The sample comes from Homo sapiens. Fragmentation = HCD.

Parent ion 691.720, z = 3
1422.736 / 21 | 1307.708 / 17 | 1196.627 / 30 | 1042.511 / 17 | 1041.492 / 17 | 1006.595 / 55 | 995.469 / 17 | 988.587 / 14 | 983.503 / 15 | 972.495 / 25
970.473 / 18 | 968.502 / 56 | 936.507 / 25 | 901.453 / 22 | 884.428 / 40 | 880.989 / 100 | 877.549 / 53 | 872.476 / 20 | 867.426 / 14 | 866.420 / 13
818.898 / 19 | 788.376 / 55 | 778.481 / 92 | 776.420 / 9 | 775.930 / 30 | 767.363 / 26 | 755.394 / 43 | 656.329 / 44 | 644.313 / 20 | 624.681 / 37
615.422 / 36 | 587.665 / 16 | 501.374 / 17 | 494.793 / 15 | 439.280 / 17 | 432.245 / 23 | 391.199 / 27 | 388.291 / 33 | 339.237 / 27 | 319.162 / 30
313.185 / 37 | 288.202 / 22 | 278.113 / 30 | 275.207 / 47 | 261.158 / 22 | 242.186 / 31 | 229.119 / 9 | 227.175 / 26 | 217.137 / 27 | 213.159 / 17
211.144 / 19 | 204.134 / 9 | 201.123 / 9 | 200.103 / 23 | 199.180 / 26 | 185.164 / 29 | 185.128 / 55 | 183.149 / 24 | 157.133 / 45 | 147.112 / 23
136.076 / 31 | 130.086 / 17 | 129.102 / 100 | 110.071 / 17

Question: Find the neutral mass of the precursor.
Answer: The neutral mass is 2072.138 Da, from (m/z − 1.00728) × 3.

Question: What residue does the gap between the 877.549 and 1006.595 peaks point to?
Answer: The interval measures 129.046 and matches glutamate (E), residue mass 129.043.

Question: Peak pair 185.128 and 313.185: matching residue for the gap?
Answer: The peaks are 128.057 apart, matching glutamine (Q) with residue mass 128.059.

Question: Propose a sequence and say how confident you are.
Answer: LAQPLKDSDVEVYNIIKK
Confidence: 90%
Runners-up: -

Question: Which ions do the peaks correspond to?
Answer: 129.102 = y1-H2O, 130.086 = y1-NH3, 136.076 = imm. Y, 147.112 = y1, 157.133 = a2, 183.149 = internal-PL-CO, 185.128 = b2, 199.180 = internal-II-CO, 200.103 = internal-AQ, 201.123 = internal-VE-CO, 211.144 = internal-PL, 227.175 = internal-II, 229.119 = internal-VE, 242.186 = internal-LK, 275.207 = y2, 278.113 = internal-YN, 313.185 = b3, 339.237 = internal-PLK, 388.291 = y3, 391.199 = internal-YNI, 439.280 = y7(2+), 494.793 = y8-H2O(2+), 501.374 = y4, 587.665 = y15(3+), 615.422 = y5, 775.930 = y13(2+), 778.481 = y6, 872.476 = y15-NH3(2+), 877.549 = y7, 880.989 = y15(2+), 936.507 = y16-NH3(2+), 968.502 = b9, 988.587 = y8-H2O, 1006.595 = y8, 1196.627 = b11, 1307.708 = y11, 1422.736 = y12